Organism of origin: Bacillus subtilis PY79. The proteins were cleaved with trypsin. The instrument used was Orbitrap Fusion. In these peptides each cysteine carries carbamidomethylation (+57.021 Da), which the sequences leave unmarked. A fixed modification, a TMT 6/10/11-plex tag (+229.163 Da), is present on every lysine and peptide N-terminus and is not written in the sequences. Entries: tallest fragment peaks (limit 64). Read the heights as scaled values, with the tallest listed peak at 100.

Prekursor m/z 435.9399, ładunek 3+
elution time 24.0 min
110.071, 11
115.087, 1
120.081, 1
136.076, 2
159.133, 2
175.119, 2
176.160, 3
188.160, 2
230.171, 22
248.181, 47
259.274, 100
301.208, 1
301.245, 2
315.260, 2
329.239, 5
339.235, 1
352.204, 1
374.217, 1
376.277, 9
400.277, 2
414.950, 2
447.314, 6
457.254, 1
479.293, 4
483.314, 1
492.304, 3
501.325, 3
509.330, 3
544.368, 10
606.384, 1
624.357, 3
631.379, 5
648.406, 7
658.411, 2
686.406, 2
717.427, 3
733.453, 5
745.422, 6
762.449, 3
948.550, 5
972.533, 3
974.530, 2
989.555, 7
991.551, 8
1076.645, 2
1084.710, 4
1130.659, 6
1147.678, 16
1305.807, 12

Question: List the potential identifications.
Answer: VYRNPAK 99%

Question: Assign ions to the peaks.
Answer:
- 230.171: whole tag
- 1305.807: precursor
- 544.368: y3
- 376.277: y1
- 648.406: b3
- 447.314: y2
- 745.422: b4-NH3
- 329.239: b1
- 631.379: b3-NH3
- 492.304: b2
- 762.449: b4
- 136.076: imm(Y)
- 658.411: y4
- 301.245: a1

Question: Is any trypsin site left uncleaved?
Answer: After R3; 1 in total.

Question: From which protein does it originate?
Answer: Stage V sporulation protein AF (spoVAF, P31845), residues 11 to 17.

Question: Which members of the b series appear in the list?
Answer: b1, b2, b3 and b4.

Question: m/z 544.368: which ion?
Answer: It is y3 at m/z 544.368: the last 3 residues (PAK), charge 1+.